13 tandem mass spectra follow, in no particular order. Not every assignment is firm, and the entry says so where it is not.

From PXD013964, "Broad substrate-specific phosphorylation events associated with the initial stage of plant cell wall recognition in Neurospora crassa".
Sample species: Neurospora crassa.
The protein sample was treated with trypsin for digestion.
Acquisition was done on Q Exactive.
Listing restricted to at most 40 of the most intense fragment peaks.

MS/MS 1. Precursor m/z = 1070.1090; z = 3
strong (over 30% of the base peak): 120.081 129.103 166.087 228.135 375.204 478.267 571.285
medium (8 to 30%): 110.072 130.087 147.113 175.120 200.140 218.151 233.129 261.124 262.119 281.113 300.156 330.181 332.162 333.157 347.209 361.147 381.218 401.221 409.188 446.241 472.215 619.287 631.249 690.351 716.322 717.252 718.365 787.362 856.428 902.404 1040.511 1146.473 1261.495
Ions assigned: no assignments
Rank 1: unidentified

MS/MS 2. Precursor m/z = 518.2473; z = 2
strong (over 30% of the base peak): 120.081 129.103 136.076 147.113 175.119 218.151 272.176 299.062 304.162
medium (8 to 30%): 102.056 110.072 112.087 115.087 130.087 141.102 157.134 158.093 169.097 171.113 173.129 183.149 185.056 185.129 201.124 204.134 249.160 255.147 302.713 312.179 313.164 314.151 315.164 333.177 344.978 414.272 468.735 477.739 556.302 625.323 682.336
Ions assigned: {"y1 +K": 147.113, "y2 +A": 218.151, "y1-H2O": 129.103, "y1-NH3": 130.087, "y2-NH3": 201.124, "imm E": 102.056, "imm H": 110.072}
Rank 1: KT[+79.9663]EEHLAK
Estimated probability: 25%
Also possible: AVDM[+15.9949]NREGK (15%); another sequence or form (60%)
More than one peptide fits the precursor and some of the fragments.

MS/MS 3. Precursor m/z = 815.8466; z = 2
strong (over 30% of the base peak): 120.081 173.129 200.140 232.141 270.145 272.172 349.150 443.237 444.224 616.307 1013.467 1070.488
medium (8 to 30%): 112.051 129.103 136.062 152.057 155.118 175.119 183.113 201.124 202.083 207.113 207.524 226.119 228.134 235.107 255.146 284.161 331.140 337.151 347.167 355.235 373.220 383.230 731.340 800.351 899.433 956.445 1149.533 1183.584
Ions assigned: no assignments
Rank 1: no reliable match

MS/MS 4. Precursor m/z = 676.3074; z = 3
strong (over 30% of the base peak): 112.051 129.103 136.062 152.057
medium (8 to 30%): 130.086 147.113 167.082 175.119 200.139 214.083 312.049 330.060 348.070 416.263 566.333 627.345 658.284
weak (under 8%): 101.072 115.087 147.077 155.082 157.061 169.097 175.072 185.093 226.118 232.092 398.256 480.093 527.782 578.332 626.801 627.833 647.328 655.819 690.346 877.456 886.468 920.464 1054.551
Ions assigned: no assignments
Rank 1: no confident match

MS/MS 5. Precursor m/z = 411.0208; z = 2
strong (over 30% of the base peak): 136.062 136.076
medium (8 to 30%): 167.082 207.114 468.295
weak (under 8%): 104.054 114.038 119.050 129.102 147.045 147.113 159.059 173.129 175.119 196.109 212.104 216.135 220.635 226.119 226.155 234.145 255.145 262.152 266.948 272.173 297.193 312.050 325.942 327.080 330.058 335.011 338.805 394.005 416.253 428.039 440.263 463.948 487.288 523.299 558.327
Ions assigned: no assignments
Rank 1: no peptide assigned

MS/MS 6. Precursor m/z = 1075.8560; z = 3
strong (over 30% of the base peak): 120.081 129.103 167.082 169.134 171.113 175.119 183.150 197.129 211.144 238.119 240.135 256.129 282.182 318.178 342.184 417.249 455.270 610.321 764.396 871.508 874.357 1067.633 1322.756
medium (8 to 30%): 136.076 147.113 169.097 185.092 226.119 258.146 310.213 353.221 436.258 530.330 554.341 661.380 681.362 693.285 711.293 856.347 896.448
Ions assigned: no assignments
Rank 1: no confident match

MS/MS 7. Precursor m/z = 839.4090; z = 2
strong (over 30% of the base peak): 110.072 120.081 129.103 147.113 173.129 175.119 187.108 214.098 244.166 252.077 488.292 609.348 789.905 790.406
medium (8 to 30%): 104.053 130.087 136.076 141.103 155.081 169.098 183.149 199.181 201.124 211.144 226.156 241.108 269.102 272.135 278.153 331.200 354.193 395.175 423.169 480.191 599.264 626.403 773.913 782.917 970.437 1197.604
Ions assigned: no assignments
Rank 1: unassigned

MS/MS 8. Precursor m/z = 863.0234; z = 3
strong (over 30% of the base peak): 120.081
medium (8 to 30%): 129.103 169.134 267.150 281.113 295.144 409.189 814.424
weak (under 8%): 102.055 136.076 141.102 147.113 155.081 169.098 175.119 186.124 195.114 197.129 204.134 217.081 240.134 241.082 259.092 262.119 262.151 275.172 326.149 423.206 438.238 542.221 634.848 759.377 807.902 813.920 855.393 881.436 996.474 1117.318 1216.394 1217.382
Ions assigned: no assignments
Rank 1: unidentified

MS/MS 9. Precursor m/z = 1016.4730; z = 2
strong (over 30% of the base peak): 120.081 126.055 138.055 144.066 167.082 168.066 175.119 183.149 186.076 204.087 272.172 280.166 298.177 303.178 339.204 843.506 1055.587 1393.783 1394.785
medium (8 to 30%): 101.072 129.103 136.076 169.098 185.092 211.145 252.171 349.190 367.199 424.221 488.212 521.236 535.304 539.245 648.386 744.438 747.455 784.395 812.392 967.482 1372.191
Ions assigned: no assignments
Rank 1: no reliable match

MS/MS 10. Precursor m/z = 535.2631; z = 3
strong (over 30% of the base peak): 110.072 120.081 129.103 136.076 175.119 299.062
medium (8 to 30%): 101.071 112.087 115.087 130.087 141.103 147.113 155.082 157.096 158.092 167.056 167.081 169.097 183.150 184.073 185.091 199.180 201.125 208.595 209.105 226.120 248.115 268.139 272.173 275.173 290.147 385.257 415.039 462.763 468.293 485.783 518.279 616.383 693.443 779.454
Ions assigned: no assignments
Rank 1: not identified

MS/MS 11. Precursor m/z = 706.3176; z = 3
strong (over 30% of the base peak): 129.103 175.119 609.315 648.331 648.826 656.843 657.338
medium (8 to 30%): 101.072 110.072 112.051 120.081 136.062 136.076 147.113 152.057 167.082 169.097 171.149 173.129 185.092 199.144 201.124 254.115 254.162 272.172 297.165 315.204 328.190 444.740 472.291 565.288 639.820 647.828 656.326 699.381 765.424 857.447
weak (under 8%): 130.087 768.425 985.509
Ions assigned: no assignments
Rank 1: none found

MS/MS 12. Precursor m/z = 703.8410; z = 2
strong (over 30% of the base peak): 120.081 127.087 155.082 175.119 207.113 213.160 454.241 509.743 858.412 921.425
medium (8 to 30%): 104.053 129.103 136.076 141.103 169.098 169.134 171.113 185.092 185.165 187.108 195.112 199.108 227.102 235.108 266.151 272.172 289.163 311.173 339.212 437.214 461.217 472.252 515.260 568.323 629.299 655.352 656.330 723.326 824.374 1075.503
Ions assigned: no assignments
Rank 1: no confident match

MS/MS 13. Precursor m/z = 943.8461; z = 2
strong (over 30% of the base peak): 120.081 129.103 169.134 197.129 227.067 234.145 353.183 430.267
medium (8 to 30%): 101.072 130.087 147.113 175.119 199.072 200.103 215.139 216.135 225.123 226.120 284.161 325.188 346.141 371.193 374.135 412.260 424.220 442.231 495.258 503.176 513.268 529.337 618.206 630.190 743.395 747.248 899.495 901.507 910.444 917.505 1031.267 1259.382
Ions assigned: no assignments
Rank 1: unassigned